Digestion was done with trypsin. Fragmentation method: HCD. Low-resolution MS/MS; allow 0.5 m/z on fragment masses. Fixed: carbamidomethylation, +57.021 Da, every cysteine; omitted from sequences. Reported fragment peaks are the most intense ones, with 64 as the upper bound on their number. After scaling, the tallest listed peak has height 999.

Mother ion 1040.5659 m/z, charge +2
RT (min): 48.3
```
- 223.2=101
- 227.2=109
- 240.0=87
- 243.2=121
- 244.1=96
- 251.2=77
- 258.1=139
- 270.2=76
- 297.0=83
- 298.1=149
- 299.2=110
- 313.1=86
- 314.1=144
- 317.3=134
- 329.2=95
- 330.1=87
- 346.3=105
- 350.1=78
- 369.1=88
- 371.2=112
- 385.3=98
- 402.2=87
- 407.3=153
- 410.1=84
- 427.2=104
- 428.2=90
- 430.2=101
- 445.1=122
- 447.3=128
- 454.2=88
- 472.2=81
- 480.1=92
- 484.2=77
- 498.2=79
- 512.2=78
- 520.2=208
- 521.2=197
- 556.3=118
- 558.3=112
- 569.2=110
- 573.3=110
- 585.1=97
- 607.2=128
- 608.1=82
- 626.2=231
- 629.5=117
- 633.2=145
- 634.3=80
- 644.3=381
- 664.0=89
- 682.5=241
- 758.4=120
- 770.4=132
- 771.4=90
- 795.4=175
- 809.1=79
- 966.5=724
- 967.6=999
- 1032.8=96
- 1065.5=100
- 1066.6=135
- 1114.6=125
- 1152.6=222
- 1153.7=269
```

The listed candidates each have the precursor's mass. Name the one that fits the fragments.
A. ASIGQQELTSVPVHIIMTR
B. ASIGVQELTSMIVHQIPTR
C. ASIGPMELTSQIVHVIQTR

ASIGQQELTSVPVHIIMTR (A). Matching b and y ions: 10 for A, 3 for B and 1 for C.

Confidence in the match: 99%
Fragment annotation: 407.3 [y(3)] | 520.2 [y(4)] | 633.2 [y(5)] | 770.4 [y(6)] | 966.5 [y(8)] | 1065.5 [y(9)] | 1152.6 [y(10)] | 329.2 [b(4)] | 585.1 [b(6)] | 1114.6 [b(11)] | 258.1 [y(2)-H2O] | 634.3 [y(5) 13C]